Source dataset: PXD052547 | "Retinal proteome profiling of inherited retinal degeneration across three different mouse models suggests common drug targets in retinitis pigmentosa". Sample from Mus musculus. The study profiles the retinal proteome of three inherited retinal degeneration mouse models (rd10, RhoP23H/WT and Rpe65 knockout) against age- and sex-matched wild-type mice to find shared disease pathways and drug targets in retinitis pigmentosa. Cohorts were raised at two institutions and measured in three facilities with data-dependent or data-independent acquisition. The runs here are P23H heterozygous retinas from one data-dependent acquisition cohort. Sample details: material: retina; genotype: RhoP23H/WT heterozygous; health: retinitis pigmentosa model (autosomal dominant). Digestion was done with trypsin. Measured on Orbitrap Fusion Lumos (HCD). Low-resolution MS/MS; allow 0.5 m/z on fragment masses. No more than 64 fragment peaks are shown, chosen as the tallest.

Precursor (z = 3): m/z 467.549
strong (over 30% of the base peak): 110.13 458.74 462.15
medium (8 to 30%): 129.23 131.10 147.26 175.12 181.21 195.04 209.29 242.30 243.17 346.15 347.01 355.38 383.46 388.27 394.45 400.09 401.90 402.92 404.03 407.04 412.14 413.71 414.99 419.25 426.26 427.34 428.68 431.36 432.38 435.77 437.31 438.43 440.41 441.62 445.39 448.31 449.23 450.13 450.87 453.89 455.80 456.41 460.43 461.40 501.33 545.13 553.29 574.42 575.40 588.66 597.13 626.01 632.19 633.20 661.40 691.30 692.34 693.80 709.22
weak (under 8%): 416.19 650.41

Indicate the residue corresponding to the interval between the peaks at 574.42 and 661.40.
Spacing 86.98 -> serine (S), residue mass 87.03.

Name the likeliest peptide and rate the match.
HASSENNSHYVR
Confidence in the match: 0.99

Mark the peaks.
175.12  y1
437.31  y3
574.42  y4
661.40  y5
388.27  y6 2+
445.39  y7 2+
553.29  y9 2+
597.13  y10 2+
209.29  b2
181.21  a2
110.13  imm H
438.43  y3 isotope
575.40  y4 isotope

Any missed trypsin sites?
Zero missed sites.